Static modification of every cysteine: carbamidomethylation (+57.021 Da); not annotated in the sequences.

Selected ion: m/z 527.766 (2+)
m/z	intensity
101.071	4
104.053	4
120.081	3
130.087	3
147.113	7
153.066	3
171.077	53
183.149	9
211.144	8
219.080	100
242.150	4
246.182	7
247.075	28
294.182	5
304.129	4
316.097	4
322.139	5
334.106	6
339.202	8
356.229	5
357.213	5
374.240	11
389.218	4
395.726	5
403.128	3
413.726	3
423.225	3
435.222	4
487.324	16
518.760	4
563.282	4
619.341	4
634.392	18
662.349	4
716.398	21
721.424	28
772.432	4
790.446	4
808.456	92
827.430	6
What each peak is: [(101.071, "imm Q"), (104.053, "imm M"), (120.081, "imm F"), (130.087, "y(1)-17"), (147.113, "y(1)"), (219.080, "a(2)"), (242.150, "internal IQ"), (246.182, "y(2)"), (247.075, "b(2)"), (304.129, "internal SSF-18"), (316.097, "b(3)-18"), (322.139, "internal SSF"), (334.106, "b(3)"), (356.229, "y(3)-18"), (357.213, "y(3)-17"), (374.240, "y(3)"), (389.218, "internal FIQ"), (395.726, "y(7)-18^2"), (403.128, "b(4)-18"), (435.222, "internal SSFI"), (487.324, "y(4)"), (518.760, "prec-18^2"), (634.392, "y(5)"), (721.424, "y(6)"), (790.446, "y(7)-18"), (808.456, "y(7)")]
Leading candidate: DMSSFIQVK (prob. 99%)
Molecular formula: C46H75N11O15S
Intensity explained: 74%
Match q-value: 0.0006
Stretches of unproven order: D1-M2

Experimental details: Experimental condition: run type: standard; material: synthetic tryptic peptide pool. These are HCD spectra acquired on Orbitrap Fusion ETD. The sample consists of synthetic peptides.